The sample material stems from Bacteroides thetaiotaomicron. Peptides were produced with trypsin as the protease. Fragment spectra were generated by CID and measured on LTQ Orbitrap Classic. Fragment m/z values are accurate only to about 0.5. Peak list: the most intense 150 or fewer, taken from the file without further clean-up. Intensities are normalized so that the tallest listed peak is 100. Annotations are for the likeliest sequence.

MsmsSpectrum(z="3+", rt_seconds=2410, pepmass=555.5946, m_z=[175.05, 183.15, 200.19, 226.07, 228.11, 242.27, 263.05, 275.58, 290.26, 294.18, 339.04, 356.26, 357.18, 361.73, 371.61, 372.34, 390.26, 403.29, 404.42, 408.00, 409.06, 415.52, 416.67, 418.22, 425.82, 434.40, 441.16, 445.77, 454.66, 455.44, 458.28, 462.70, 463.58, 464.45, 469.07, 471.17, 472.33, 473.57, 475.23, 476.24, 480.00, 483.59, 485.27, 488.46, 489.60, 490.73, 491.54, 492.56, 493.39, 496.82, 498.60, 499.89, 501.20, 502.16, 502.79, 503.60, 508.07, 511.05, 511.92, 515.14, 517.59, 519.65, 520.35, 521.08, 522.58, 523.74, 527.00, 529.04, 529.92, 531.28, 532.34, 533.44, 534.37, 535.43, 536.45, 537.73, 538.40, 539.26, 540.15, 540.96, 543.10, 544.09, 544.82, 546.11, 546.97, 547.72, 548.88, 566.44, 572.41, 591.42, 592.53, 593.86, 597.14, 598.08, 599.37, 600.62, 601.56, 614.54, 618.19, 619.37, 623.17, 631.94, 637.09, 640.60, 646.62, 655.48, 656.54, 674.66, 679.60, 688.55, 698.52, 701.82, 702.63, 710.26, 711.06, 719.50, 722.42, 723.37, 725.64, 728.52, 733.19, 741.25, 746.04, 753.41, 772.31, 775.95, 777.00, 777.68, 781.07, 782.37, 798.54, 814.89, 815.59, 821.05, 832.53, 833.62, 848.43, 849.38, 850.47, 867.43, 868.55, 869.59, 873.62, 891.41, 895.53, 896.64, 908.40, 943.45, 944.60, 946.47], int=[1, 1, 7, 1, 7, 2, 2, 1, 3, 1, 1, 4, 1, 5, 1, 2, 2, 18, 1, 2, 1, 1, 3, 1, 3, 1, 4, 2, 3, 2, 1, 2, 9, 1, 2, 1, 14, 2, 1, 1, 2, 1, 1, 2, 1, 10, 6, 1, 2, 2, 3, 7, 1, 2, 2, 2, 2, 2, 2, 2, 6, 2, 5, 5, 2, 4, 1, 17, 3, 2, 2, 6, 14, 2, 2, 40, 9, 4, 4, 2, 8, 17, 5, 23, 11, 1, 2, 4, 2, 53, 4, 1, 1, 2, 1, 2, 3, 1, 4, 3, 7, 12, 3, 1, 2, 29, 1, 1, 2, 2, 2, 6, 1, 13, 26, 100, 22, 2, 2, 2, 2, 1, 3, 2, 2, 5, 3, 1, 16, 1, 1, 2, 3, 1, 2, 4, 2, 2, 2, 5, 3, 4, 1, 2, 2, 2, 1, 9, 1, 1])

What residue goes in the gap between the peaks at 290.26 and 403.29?
The interval measures 113.03 and matches leucine or isoleucine (L/I), residue mass 113.08.

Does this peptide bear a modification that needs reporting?
No, there is none to report.

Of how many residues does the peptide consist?
The peptide is 14 residues long.

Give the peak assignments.
a2 200.19
b2 228.11
y2 290.26
b3 356.26
b3 isotope 357.18
y3 403.29
y3 isotope 404.42
y7++ 425.82
b8++ 472.33
b9-H2O++ 529.04
y4 534.37
y4 isotope 535.43
b9++ 537.73
y5 591.42
y5 isotope 592.53
b11++ 631.94
y11++ 655.48
y12++ 719.50
y6 722.42
y6 isotope 723.37
y13++ 775.95
y7 850.47
b8 943.45
b8 isotope 944.60

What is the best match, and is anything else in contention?
NLQDKESQMGMIDR 0.99

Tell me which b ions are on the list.
b2, b3, b8, b9 and b11.

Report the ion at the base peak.
That's y12++ at m/z 719.50, in other words the last 12 residues (QDKESQMGMIDR), charge 2+.

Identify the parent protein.
ATP synthase subunit b (atpF, Q8A9U9), residues 143 to 156.